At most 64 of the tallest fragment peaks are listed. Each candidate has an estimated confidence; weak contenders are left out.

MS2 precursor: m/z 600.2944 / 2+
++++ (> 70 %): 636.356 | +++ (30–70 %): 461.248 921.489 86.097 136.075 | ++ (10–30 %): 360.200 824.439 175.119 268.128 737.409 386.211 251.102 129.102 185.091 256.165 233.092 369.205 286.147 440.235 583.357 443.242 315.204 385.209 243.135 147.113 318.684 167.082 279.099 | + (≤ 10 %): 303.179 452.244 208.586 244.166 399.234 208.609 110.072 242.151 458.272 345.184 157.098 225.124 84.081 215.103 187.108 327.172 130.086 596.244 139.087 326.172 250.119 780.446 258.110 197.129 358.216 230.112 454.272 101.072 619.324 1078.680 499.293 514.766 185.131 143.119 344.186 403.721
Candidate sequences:
1. YDPSTPVHGAR (confident, 99%)
Precursor mass error: +1.0 ppm
Matched intensity: 62%
Backbone bonds with an ion: 7 of 10
Protein: Hydrolase (RAM_38310, A0A9R0P4M9)
Residues: 440-450
Species: Amycolatopsis mediterranei
Measured neutral mass: 1198.574 Da
Matched peaks:
* 175.119 = y1
* 303.179 = y3
* 440.235 = y4
* 636.356 = y6
* 318.684 = y6^2
* 737.409 = y7
* 369.205 = y7^2
* 824.439 = y8
* 921.489 = y9
* 461.248 = y9^2
* 279.099 = b2
* 286.147 = y3-NH3
* 619.324 = y6-NH3
* 360.200 = y7-H2O^2
* 403.721 = y8-H2O^2
* 452.244 = y9-H2O^2
* 251.102 = a2
* 157.098 = PS-CO internal
* 167.082 = PS-H2O internal
* 185.091 = PS internal
* 197.129 = PV internal
* 385.209 = STPV internal
* 110.072 = H immonium
* 136.075 = Y immonium

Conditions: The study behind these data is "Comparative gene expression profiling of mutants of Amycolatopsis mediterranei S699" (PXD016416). The sample analysed here came from Amycolatopsis mediterranei S699. Experimental condition: material: cells. Digestion enzyme: trypsin. Mass spectrometer: Q Exactive.